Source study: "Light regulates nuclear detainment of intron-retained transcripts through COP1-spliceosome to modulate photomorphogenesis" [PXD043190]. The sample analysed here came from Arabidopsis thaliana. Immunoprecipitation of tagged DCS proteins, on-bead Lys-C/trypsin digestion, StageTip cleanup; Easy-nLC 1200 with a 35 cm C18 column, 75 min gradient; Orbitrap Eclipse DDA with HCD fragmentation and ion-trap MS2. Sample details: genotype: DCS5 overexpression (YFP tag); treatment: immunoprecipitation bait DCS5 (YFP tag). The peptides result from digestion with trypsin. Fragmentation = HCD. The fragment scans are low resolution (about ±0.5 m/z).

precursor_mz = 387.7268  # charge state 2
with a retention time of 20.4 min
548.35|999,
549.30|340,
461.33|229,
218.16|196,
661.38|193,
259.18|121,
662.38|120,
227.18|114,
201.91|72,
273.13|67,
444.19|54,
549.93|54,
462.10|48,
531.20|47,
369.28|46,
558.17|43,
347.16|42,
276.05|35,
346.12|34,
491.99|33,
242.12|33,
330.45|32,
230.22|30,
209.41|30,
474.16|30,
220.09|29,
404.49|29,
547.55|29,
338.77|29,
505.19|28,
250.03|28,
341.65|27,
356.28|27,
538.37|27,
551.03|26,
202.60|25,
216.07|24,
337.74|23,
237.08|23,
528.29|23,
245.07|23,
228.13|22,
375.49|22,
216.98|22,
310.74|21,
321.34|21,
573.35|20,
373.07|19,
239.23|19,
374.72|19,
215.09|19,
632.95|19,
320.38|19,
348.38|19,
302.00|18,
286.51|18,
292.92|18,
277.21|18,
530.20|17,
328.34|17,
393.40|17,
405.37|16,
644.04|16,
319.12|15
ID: IISGGATR
Match probability: 99%
Modified residues: none; Calculated mass: 773.4396 Da; Intensity explained: 53%; Order not shown by the fragments: T7-R8
Ions assigned:
- y2, 276.05
- y3, 347.16
- y5, 461.33
- y6, 548.35
- y7, 661.38
- b2, 227.18
- y2-NH3, 259.18
- y6 iso1, 549.30